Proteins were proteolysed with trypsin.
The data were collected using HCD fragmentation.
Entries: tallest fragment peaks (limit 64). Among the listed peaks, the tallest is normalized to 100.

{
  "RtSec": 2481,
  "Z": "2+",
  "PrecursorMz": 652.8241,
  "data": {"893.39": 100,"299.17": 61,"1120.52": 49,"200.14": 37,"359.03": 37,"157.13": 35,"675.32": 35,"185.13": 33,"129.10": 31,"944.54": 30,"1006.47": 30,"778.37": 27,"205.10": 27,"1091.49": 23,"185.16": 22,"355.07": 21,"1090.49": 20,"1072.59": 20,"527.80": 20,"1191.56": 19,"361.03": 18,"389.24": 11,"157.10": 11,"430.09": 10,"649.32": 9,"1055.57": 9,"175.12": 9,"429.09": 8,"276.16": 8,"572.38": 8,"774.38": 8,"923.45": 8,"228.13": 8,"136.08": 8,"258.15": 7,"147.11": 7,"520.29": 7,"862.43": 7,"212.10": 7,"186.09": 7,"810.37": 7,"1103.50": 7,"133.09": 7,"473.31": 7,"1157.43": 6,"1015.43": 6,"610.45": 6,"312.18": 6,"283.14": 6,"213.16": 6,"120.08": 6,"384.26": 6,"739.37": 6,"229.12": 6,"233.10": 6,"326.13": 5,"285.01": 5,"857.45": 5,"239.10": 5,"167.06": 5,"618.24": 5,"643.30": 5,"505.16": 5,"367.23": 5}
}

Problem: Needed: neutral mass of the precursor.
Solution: Multiplying (m/z − 1.00728) by 2 gives a neutral mass of 1303.634 Da.

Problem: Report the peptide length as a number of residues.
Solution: 11 residues in total.

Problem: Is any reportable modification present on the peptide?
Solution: Modified: yes (deamidation on Q10).

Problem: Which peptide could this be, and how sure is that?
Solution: LANIDEEMLQ(deam)K, 99%

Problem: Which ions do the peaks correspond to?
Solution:
147.11 → y1
276.16 → y2
389.24 → y3
520.29 → y4
649.32 → y5
778.37 → y6
893.39 → y7
1006.47 → y8
1120.52 → y9
1191.56 → y10
185.13 → b2
299.17 → b3
129.10 → y1-H2O
258.15 → y2-H2O
1103.50 → y9-NH3
157.13 → a2
186.09 → internal AN
200.14 → internal NI-CO
228.13 → internal NI
505.16 → internal DEEM

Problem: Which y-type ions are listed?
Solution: y1, y2, y3, y4, y5, y6, y7, y8, y9 and y10.